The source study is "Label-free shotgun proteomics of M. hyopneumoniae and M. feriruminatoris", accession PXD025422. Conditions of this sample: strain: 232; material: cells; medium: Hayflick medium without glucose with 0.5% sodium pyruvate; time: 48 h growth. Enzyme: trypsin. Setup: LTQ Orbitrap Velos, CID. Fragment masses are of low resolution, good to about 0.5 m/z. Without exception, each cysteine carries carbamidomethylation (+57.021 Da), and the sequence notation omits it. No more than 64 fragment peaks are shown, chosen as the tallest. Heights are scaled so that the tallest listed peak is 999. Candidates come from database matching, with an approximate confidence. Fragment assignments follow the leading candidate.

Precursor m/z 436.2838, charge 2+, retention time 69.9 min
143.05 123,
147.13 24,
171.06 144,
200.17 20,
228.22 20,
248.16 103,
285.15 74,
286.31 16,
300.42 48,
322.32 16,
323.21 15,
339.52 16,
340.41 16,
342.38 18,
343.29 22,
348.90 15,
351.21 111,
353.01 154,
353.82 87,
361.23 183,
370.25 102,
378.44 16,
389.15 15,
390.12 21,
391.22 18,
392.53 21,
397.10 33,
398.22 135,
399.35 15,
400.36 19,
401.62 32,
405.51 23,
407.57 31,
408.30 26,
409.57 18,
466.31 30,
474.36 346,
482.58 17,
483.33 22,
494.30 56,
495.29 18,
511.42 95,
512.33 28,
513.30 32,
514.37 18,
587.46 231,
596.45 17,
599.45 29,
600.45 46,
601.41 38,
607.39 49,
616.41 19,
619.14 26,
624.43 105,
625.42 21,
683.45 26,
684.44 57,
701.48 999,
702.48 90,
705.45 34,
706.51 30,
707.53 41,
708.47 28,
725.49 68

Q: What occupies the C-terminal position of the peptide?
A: K (lysine).

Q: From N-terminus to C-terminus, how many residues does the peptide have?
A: 8 residues in total.

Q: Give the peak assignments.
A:
143.05	a2
147.13	y1
171.06	b2
248.16	y2
285.15	b3
343.29	y3-H2O
351.21	y6++
361.23	y3
370.25	a4
398.22	b4
399.35	b4 13C
474.36	y4
483.33	a5
494.30	b5-NH3
495.29	b5-NH3 13C
511.42	b5
512.33	b5 13C
587.46	y5
607.39	b6-NH3
624.43	b6
625.42	b6 13C
683.45	y6-H2O
684.44	y6-NH3
701.48	y6
702.48	y6 13C
707.53	b7-H2O
725.49	b7

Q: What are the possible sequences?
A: GLNILLTK
Confidence: high, 99%
Also possible: none

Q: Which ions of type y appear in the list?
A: y1, y2, y3, y4, y5 and y6.

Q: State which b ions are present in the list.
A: b2, b3, b4, b5, b6 and b7.

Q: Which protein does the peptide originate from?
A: Small ribosomal subunit protein uS11 (rpsK, Q601J0, Mesomycoplasma hyopneumoniae), residues 104 to 111.

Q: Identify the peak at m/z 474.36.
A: m/z 474.36 is labelled y4, which refers to the last 4 residues (LLTK), charge 1+.